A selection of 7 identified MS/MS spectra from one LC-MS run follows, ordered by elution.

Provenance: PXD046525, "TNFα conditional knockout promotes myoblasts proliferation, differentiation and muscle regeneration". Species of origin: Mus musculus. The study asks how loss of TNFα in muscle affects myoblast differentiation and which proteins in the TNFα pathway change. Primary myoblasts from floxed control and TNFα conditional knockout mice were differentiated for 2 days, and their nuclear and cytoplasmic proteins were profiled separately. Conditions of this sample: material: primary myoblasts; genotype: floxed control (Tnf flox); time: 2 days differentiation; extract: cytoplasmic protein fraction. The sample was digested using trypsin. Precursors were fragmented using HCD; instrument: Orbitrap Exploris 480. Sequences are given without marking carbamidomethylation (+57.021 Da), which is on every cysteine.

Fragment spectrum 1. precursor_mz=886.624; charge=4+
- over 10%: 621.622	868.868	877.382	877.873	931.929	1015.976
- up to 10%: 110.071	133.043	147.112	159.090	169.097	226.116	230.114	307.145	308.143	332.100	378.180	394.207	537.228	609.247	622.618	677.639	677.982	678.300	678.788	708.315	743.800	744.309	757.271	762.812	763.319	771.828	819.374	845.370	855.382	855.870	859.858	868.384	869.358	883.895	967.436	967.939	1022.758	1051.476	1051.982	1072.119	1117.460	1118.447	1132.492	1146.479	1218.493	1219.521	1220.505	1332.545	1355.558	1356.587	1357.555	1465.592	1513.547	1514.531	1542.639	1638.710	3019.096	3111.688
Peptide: GNCFCYGHASQCAPAPGAPAHAEGMVHGACICK
Confidence: 90%
Peak labels: 110.071 is imm(H), 133.043 is imm(C(cam)), 147.112 is y1+, 226.116 is internal APG, 307.145 is y2+, 332.100 is b3+, 378.180 is y10+++, 394.207 is internal PAPGA, 621.622 is y18+++, 677.639 is y20+++, 708.315 is y6+, 757.271 is b13++, 819.374 is y15++, 845.370 is y7+, 931.929 is y18++, 967.436 is y19++, 967.939 is y19++ isotope, 1015.976 is y20++, 1051.476 is y21++, 1051.982 is y21++ isotope, 1132.492 is y10+, 1513.547 is b13+

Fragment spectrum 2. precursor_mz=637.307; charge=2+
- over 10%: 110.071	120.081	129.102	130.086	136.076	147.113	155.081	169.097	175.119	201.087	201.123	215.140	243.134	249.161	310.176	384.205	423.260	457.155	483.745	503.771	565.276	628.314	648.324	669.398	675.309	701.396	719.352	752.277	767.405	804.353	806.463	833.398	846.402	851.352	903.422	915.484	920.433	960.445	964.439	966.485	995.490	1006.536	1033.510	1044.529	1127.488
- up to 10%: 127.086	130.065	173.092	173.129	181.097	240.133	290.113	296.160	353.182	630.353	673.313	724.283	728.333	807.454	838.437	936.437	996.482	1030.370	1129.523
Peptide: GSYCHFVLYK
Confidence: 99%
Peak labels: 110.071 is imm(H), 120.081 is imm(F), 129.102 is y1-H2O+, 130.086 is y1-NH3+, 136.076 is imm(Y), 147.113 is y1+, 290.113 is b3-H2O+, 310.176 is y2+, 384.205 is internal HFV, 423.260 is y3+, 483.745 is y7++, 565.276 is y8++, 669.398 is y5+, 724.283 is a6+, 752.277 is b6+, 806.463 is y6+, 851.352 is b7+, 936.437 is a8+, 964.439 is b8+, 966.485 is y7+, 1127.488 is b9+
Probable co-eluting peptide: GPLPAAPPTAPER, 2+, precursor 637.35. Ions: 155.081 is b2+, 175.119 is y1+, 701.396 is b8+, 767.405 is y7+, 838.437 is y8+, 1006.536 is y10+

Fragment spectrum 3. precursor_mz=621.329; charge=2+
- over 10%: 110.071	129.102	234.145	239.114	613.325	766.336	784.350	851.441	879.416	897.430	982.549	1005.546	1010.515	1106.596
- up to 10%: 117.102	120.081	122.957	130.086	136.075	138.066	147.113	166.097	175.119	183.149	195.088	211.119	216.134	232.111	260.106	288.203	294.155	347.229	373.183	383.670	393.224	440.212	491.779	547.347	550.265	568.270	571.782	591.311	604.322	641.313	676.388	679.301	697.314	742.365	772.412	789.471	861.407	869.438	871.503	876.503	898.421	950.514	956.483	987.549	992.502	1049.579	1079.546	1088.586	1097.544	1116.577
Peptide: VCPICQVPIR
Confidence: 90%
Peak labels: 175.119 is y1+, 232.111 is a2+, 260.106 is b2+, 288.203 is y2+, 491.779 is y8++, 772.412 is y6+, 982.549 is y8+

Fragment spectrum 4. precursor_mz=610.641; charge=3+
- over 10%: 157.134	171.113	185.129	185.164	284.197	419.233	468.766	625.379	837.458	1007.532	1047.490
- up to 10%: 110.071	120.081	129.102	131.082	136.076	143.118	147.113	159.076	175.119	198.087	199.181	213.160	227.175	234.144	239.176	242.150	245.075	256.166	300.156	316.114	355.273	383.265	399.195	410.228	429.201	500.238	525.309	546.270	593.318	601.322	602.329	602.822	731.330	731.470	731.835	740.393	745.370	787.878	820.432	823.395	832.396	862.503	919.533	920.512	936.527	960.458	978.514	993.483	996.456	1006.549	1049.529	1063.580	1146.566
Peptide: ALALDEAVSQSAQFHDK
Confidence: 99%
Peak labels: 110.071 is imm(H), 120.081 is imm(F), 129.102 is y1-H2O+, 147.113 is y1+, 157.134 is a2+, 185.129 is b2+, 256.166 is b3+, 300.156 is internal ALD, 316.114 is internal DEA, 399.195 is y3+, 429.201 is internal ALDE, 546.270 is y4+, 731.330 is y13++, 731.835 is y13++ isotope, 745.370 is y6+, 787.878 is y14++, 823.395 is y15++, 832.396 is y7+, 960.458 is y8+, 1047.490 is y9+, 1146.566 is y10+
Probable co-eluting peptide: GLLVPDHVITR, 2+, precursor 610.36. Ions: 171.113 is b2+, 175.119 is y1+, 284.197 is b3+, 383.265 is b4+, 625.379 is y5+, 837.458 is y7+, 936.527 is y8+

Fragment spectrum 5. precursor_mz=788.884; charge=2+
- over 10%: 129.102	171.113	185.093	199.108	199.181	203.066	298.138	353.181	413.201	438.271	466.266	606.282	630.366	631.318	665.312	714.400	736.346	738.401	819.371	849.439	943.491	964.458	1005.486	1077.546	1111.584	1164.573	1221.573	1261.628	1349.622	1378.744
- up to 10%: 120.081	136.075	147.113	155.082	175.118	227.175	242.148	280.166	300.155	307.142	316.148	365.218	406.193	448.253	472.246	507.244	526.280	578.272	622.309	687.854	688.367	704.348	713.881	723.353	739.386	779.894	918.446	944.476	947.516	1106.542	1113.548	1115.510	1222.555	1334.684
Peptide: DSLPSLDLASATSGDK
Confidence: 90%
Peak labels: 129.102 is y1-H2O+, 147.113 is y1+, 185.093 is internal PS, 203.066 is b2+, 298.138 is b3-H2O+, 300.155 is internal DLA, 316.148 is b3+, 406.193 is y4+, 413.201 is b4+, 507.244 is y5+, 578.272 is y6+, 622.309 is y13-H2O++, 631.318 is y13++, 665.312 is y7+, 687.854 is y14++, 736.346 is y8+, 779.894 is parent-H2O++, 849.439 is y9+, 964.458 is y10+, 1077.546 is y11+, 1164.573 is y12+, 1261.628 is y13+
Probable co-eluting peptide: TPPGIPAPSEPLLCK, 2+, precursor 788.93. Ions: 199.108 is b2+, 307.142 is y2+, 353.181 is b4+, 466.266 is b5+, 630.366 is y5+, 943.491 is y8+, 1111.584 is y10+, 1378.744 is y13+

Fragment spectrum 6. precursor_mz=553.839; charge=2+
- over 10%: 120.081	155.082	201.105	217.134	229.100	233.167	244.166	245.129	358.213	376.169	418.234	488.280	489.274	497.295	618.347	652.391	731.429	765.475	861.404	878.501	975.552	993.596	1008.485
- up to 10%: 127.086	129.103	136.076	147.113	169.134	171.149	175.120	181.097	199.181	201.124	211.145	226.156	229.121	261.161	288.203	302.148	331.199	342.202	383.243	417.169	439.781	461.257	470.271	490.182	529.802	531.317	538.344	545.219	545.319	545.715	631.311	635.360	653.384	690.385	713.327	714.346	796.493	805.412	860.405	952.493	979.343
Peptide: IDLLNHLIR
Confidence: 90%
Peak labels: 175.120 is y1+, 201.124 is a2+, 229.121 is b2+, 261.161 is y4-NH3++, 288.203 is y2+, 342.202 is b3+, 383.243 is y6++, 439.781 is y7++, 497.295 is y8++, 538.344 is y4+, 545.319 is parent-NH3++, 635.360 is y5-NH3+, 652.391 is y5+, 765.475 is y6+, 993.596 is y8+
Probable co-eluting peptide: MPFLSISSPK, 2+, precursor 553.80. Ions: 147.113 is y1+, 229.100 is b2+, 244.166 is y2+, 331.199 is y3+, 376.169 is b3+, 418.234 is y4+, 531.317 is y5+, 618.347 is y6+, 731.429 is y7+, 878.501 is y8+, 975.552 is y9+

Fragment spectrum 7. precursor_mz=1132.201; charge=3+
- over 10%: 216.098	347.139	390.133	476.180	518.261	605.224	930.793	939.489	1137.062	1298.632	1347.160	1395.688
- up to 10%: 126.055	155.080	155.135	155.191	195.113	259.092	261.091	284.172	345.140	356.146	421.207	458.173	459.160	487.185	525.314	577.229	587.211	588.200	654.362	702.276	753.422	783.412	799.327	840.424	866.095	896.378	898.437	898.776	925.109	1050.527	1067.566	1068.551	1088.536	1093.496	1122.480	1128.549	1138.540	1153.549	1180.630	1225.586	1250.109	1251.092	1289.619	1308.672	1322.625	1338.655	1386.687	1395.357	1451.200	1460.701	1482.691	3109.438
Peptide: SQMEEPPPPEPPAGPSEAEEQLQGEVEQLHK
Confidence: 99%
Peak labels: 195.113 is internal PP, 216.098 is b2+, 259.092 is internal EE, 261.091 is internal ME, 284.172 is y2+, 347.139 is b3+, 356.146 is internal EEP, 390.133 is internal MEE, 421.207 is internal EPPP, 458.173 is b4-H2O+, 459.160 is b4-NH3+, 476.180 is b4+, 487.185 is internal MEEP, 518.261 is internal PPPPE, 525.314 is y4+, 577.229 is a5+, 587.211 is b5-H2O+, 588.200 is b5-NH3+, 605.224 is b5+, 654.362 is y5+, 702.276 is b6+, 753.422 is y6+, 799.327 is b7+, 896.378 is b8+, 939.489 is y8+, 1050.527 is y9-NH3+, 1067.566 is y9+, 1088.536 is y20++, 1122.480 is b10+, 1128.549 is y21-NH3++, 1137.062 is y21++, 1180.630 is y10+, 1250.109 is y23++, 1289.619 is y24-H2O++, 1298.632 is y24++, 1308.672 is y11+, 1338.655 is y25-NH3++, 1347.160 is y25++, 1386.687 is y26-H2O++, 1395.688 is y26++, 1451.200 is y27-H2O++